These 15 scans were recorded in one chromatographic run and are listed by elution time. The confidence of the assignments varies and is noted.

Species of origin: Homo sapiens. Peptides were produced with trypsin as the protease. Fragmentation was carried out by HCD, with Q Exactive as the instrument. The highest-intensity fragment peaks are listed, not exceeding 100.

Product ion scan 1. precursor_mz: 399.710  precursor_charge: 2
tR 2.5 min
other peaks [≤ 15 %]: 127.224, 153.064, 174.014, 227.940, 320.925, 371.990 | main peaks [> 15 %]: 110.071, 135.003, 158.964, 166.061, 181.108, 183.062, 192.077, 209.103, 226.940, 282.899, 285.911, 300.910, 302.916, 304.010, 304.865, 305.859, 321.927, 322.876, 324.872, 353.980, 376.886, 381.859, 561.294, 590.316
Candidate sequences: none found

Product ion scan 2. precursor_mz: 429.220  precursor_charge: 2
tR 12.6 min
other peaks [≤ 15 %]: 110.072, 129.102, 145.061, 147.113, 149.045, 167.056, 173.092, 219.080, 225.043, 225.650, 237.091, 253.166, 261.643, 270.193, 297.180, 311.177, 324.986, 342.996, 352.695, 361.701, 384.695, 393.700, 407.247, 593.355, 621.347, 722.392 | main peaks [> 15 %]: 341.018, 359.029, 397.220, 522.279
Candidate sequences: {"LRHDVM(+15.99)A": "99%"}
Calculated mass: 856.4225 Da | Intensity explained: 36% | Peptide ends: one end was not made by the enzyme
Ion assignments:
* 110.072 = imm(H)
* 173.092 = y2-CH4SO
* 219.080 = y2-H2O
* 237.091 = y2
* 253.166 = b2-NH3
* 261.643 = b4^2+
* 270.193 = b2
* 311.177 = b5^2+
* 384.695 = b6^2+
* 397.220 = precursor-CH4SO^2+
* 522.279 = b4
* 593.355 = a5
* 621.347 = b5

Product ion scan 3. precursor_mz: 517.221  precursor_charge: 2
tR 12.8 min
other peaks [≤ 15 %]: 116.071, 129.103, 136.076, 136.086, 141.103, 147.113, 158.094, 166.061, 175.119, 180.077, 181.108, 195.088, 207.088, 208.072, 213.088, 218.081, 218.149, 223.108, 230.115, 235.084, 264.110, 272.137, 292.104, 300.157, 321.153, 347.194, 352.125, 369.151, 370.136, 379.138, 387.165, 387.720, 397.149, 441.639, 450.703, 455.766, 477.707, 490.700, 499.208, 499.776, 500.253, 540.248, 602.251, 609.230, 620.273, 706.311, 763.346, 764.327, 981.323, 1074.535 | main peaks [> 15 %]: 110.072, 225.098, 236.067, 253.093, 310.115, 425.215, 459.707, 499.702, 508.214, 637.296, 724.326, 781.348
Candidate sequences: {"DHGSPDSYR": "99%"}
Calculated mass: 1032.4261 Da | Intensity explained: 75% | Peptide ends: one end was not made by the enzyme
Ion assignments:
* 110.072 = imm(H)
* 136.076 = imm(Y)
* 158.094 = y1-NH3
* 175.119 = y1
* 195.088 = int. HG
* 213.088 = int. PD
* 225.098 = a2
* 235.084 = b2-H2O
* 253.093 = b2
* 292.104 = b3-H2O
* 310.115 = b3
* 321.153 = y2-NH3
* 369.151 = a4
* 379.138 = b4-H2O
* 397.149 = b4
* 425.215 = y3
* 450.703 = y8-H2O^2+
* 459.707 = y8^2+
* 508.214 = precursor-H2O^2+
* 609.230 = b6
* 620.273 = y5-NH3
* 637.296 = y5
* 706.311 = y6-H2O
* 724.326 = y6
* 764.327 = y7-NH3
* 781.348 = y7

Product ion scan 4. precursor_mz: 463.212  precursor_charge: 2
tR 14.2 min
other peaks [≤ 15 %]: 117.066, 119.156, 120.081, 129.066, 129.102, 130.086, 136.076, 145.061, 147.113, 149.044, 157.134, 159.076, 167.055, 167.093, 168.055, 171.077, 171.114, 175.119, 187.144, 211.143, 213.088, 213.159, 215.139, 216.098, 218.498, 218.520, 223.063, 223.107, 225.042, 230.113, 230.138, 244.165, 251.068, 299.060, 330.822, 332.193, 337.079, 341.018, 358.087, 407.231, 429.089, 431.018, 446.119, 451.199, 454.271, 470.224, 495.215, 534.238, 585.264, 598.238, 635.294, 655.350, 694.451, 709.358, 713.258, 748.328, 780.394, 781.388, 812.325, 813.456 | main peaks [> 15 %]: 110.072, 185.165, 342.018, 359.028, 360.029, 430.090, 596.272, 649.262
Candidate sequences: {"LVDMM(+31.99)ER": "20%", "LVDM(+31.99)MER": "20%"}
Ion assignments, taking the likeliest candidate:
* 175.119 = y1
* 185.165 = a2
* 213.159 = b2
* 713.258 = y5
* 812.325 = y6

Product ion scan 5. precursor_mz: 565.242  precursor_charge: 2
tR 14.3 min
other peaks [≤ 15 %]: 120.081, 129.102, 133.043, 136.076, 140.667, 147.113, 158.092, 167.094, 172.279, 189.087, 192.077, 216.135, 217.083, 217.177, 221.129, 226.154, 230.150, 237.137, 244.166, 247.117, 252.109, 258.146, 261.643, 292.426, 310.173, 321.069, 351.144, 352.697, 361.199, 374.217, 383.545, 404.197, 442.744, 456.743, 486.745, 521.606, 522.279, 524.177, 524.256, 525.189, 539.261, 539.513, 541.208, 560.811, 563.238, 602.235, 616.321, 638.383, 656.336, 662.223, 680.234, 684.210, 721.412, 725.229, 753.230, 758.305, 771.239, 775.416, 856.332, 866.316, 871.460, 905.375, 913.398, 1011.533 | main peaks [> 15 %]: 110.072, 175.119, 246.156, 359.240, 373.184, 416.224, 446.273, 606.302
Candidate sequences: {"SERC(+47.98)C(+57.02)SLAR": "90%"}
Calculated mass: 1128.4652 Da | Intensity explained: 45%
Ion assignments:
* 133.043 = imm(C(cam))
* 158.092 = y1-NH3
* 175.119 = y1
* 189.087 = a2
* 217.083 = b2
* 246.156 = y2
* 359.240 = y3
* 373.184 = b3
* 446.273 = y4
* 524.177 = b4
* 606.302 = y5
* 684.210 = b5
* 753.230 = b6-H2O
* 771.239 = b6
* 866.316 = b7-H2O
* 913.398 = y7

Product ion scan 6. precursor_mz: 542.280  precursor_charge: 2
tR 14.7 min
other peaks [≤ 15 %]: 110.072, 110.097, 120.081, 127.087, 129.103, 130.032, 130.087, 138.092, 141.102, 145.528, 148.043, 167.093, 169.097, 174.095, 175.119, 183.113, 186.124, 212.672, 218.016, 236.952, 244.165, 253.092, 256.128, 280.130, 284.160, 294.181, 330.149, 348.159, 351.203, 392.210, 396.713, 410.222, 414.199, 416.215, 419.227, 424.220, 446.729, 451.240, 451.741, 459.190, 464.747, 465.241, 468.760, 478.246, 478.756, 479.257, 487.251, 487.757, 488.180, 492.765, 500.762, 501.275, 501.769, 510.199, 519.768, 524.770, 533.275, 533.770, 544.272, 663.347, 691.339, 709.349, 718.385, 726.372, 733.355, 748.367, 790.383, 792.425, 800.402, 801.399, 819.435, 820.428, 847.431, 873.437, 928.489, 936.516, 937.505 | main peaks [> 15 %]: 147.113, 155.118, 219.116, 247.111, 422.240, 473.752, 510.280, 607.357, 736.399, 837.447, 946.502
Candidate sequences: {"M(+15.99)VTEK(+57.02)AGFK": "75%"}
Ion assignments:
* 120.081 = imm(F)
* 129.103 = y1-H2O
* 130.087 = y1-NH3
* 147.113 = y1
* 183.113 = b2-CH4SO
* 219.116 = a2
* 247.111 = b2
* 284.160 = b3-CH4SO
* 294.181 = y2
* 330.149 = b3-H2O
* 348.159 = b3
* 351.203 = y3
* 410.222 = y7-H2O^2+
* 416.215 = int. TEK(+57.02)
* 419.227 = y7^2+
* 422.240 = y4
* 459.190 = b4-H2O
* 468.760 = y8^2+
* 487.251 = int. TEK(+57.02)A
* 510.280 = precursor-CH4SO^2+
* 533.275 = precursor-H2O^2+
* 533.770 = precursor-NH3^2+
* 607.357 = y5
* 718.385 = y6-H2O
* 733.355 = b6
* 736.399 = y6
* 790.383 = b7
* 819.435 = y7-H2O
* 820.428 = y7-NH3
* 837.447 = y7
* 936.516 = y8

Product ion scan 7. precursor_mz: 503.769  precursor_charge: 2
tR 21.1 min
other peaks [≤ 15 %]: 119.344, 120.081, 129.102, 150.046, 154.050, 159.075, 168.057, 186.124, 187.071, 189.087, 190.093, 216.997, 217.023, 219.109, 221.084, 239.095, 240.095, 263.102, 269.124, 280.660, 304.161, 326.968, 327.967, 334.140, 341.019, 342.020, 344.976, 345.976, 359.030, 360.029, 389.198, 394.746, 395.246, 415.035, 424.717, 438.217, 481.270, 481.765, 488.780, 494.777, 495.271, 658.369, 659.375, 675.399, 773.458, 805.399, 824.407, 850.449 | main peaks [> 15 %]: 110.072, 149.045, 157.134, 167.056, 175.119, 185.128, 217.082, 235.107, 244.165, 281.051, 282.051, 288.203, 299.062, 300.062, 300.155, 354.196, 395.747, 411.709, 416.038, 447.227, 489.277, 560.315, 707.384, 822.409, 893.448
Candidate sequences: {"LADFAK(+57.02)ER": "70%", "LADFAKE(+57.02)R": "5%"}
Ion assignments, taking the likeliest candidate:
* 120.081 = imm(F)
* 157.134 = a2
* 159.075 = int. AD-CO
* 175.119 = y1
* 185.128 = b2
* 187.071 = int. AD
* 235.107 = int. DF-CO
* 263.102 = int. DF
* 280.660 = y4^2+
* 300.155 = b3
* 304.161 = y2
* 334.140 = int. ADF
* 354.196 = y5^2+
* 411.709 = y6^2+
* 447.227 = b4
* 489.277 = y3
* 560.315 = y4
* 707.384 = y5
* 822.409 = y6
* 893.448 = y7

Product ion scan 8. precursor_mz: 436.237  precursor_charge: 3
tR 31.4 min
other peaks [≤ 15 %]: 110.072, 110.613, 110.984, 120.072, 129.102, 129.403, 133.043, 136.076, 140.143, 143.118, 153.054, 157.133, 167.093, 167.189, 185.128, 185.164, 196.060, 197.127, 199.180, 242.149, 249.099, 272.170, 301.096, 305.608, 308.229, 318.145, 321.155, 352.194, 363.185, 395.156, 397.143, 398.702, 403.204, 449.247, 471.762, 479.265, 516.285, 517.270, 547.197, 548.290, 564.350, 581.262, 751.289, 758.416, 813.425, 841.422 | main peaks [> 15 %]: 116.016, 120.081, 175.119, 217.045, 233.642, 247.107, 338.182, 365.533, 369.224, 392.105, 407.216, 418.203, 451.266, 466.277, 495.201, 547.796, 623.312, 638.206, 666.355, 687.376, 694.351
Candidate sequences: {"LLH(+57.02)SDAFPPPR": "35%", "LLHSD(+57.02)AFPPPR": "20%", "(+57.02)-LLHSDAFPPPR": "15%"}
Ion assignments, taking the likeliest candidate:
* 110.072 = imm(H)
* 120.081 = imm(F)
* 175.119 = y1
* 199.180 = a2
* 233.642 = y4^2+
* 272.170 = y2
* 352.194 = y3-NH3
* 369.224 = y3
* 397.143 = int. H(+57.02)SD
* 449.247 = y4-NH3
* 466.277 = y4
* 623.312 = b5
* 666.355 = a6
* 694.351 = b6
* 813.425 = a7
* 841.422 = b7

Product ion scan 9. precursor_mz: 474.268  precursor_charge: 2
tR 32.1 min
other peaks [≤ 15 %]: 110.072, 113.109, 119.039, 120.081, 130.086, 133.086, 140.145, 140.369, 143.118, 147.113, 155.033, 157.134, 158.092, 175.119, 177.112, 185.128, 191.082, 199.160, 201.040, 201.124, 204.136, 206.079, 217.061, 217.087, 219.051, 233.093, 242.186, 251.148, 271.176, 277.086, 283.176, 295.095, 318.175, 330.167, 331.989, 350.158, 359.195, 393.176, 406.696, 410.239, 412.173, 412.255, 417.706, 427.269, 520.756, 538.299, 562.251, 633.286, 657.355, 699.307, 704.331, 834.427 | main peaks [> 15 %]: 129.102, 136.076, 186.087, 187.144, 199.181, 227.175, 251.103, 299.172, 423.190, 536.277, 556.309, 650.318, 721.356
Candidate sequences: {"LLANLKEM(+15.99)": "99%"}
Calculated mass: 946.5158 Da | Intensity explained: 52% | Peptide ends: one end was not made by the enzyme
Ion assignments:
* 157.134 = int. LA-CO
* 158.092 = int. AN-CO
* 185.128 = int. LA
* 186.087 = int. AN
* 199.181 = a2
* 227.175 = b2
* 242.186 = int. LK
* 277.086 = y2-H2O
* 295.095 = y2
* 299.172 = int. LAN
* 359.195 = y3-CH4SO
* 412.255 = b4
* 423.190 = y3
* 427.269 = int. ANLK
* 536.277 = y4
* 633.286 = y5-NH3
* 650.318 = y5
* 657.355 = y6-CH4SO
* 704.331 = y6-NH3
* 721.356 = y6

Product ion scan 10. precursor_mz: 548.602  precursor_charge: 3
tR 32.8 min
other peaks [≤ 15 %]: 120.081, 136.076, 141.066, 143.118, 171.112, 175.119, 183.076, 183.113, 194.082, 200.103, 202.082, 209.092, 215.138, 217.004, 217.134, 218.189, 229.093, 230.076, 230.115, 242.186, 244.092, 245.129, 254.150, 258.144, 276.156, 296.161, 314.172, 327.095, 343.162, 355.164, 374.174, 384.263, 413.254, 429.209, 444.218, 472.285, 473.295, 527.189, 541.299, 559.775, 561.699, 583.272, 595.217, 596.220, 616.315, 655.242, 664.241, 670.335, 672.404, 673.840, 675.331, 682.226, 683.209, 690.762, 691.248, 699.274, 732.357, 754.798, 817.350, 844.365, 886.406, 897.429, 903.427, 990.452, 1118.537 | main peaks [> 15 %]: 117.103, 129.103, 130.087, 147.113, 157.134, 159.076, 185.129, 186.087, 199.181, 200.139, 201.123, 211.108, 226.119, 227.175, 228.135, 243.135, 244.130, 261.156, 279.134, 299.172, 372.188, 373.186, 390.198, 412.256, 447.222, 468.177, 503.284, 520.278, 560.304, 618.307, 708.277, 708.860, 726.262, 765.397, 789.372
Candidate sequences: {"VQALEEANND(+57.02)LENK": "40%", "VQALEEANNDLE(+57.02)NK": "30%"}
Ion assignments, taking the likeliest candidate:
* 129.103 = y1-H2O
* 130.087 = y1-NH3
* 147.113 = y1
* 200.139 = a2
* 211.108 = b2-NH3
* 228.135 = b2
* 244.130 = y2-NH3
* 261.156 = y2
* 296.161 = int. ALE-H2O
* 299.172 = b3
* 314.172 = int. ALE
* 372.188 = y3-H2O
* 384.263 = a4
* 390.198 = y3
* 412.256 = b4
* 503.284 = y4
* 541.299 = b5
* 675.331 = y5
* 789.372 = y6
* 903.427 = y7

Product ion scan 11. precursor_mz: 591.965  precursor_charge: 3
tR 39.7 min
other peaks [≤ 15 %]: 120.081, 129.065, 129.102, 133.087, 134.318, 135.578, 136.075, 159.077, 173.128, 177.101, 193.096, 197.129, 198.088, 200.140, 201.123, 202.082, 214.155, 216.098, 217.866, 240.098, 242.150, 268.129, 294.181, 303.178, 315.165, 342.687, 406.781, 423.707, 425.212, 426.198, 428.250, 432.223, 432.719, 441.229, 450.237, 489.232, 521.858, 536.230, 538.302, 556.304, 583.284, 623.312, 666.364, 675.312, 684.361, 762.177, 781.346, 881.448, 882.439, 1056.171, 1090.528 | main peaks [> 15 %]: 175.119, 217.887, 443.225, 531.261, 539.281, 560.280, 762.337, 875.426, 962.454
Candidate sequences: {"QISNLQQSISDAE(+57.02)QR": "70%"}
Ion assignments:
* 173.128 = int. IS-CO
* 175.119 = y1
* 198.088 = int. QS-H2O
* 201.123 = int. IS
* 202.082 = int. SN
* 214.155 = a2
* 216.098 = int. QS
* 242.150 = b2
* 303.178 = y2
* 315.165 = int. ISN
* 425.212 = b4-H2O
* 426.198 = b4-NH3
* 428.250 = int. ISNL
* 443.225 = b4
* 538.302 = b5-H2O
* 539.281 = b5-NH3
* 556.304 = b5
* 560.280 = y4
* 666.364 = b6-H2O
* 675.312 = y5
* 684.361 = b6
* 762.337 = y6
* 875.426 = y7
* 881.448 = b8-H2O
* 882.439 = b8-NH3
* 962.454 = y8

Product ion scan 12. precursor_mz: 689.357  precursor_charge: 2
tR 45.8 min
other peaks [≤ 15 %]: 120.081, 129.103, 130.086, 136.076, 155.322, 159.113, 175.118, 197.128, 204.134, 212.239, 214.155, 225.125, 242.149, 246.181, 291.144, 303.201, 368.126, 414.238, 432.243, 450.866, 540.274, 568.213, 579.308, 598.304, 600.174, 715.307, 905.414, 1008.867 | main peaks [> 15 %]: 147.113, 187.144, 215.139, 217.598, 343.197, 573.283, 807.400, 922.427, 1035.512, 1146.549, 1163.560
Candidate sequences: {"TLQLDNNFE(+57.02)VK": "75%"}
Ion assignments:
* 120.081 = imm(F)
* 129.103 = y1-H2O
* 130.086 = y1-NH3
* 147.113 = y1
* 187.144 = a2
* 197.128 = b2-H2O
* 214.155 = int. LQ-CO
* 215.139 = b2
* 242.149 = int. LQ
* 246.181 = y2
* 343.197 = b3
* 414.238 = y3-H2O
* 432.243 = y3
* 573.283 = y9-H2O^2+
* 579.308 = y4
* 807.400 = y6
* 922.427 = y7
* 1035.512 = y8
* 1146.549 = y9-NH3
* 1163.560 = y9

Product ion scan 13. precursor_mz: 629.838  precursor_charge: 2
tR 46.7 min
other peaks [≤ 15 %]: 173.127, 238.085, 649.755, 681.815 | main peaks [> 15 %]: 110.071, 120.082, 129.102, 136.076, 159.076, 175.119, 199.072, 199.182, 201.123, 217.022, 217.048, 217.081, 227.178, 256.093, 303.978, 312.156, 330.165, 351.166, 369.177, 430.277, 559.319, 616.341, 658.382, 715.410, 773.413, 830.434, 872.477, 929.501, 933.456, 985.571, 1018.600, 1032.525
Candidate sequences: {"ESIVDVE(+57.02)GVVR": "65%", "ESIVD(+57.02)VEGVVR": "5%"}
Ion assignments, taking the likeliest candidate:
* 173.127 = int. SI-CO
* 175.119 = y1
* 199.072 = b2-H2O
* 201.123 = int. SI
* 217.081 = b2
* 312.156 = b3-H2O
* 330.165 = b3
* 430.277 = y4
* 616.341 = y5
* 715.410 = y6
* 830.434 = y7
* 929.501 = y8

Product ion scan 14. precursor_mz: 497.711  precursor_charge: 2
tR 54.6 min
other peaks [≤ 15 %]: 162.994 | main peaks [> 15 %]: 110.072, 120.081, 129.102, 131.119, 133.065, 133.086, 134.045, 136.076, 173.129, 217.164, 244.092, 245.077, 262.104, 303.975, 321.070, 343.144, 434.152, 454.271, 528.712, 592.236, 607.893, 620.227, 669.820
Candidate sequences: {"C(+57.02)C(+57.02)LWIQD": "99%"}
Calculated mass: 993.4048 Da | Intensity explained: 41% | Peptide ends: one end was not made by the enzyme
Ion assignments:
* 134.045 = y1
* 244.092 = y2-H2O
* 245.077 = y2-NH3
* 262.104 = y2
* 321.070 = b2
* 434.152 = b3
* 592.236 = a4
* 620.227 = b4

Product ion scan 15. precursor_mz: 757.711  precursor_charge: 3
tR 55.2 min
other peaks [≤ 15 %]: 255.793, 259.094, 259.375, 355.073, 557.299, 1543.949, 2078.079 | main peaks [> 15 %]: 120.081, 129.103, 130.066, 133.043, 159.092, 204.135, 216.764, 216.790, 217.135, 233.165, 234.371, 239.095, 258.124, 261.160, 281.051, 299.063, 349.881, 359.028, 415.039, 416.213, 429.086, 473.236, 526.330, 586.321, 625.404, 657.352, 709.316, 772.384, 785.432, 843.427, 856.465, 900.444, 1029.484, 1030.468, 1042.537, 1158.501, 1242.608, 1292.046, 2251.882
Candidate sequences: {"K(+57.02)GAVLVC(+57.02)AWAEEGADALGPDGK": "25%", "(+57.02)-KGAVLVC(+57.02)AWAEEGADALGPDGK": "20%"}
Ion assignments, taking the likeliest candidate:
* 129.103 = y1-H2O
* 133.043 = imm(C(cam))
* 159.092 = imm(W)
* 204.135 = y2
* 258.124 = int. AW
* 259.094 = int. EE
* 416.213 = y4
* 473.236 = y5
* 526.330 = b5
* 557.299 = b10^2+
* 586.321 = y6
* 625.404 = b6
* 657.352 = y7
* 772.384 = y8
* 785.432 = b7
* 843.427 = y9
* 856.465 = b8
* 900.444 = y10
* 1029.484 = y11
* 1042.537 = b9
* 1242.608 = b11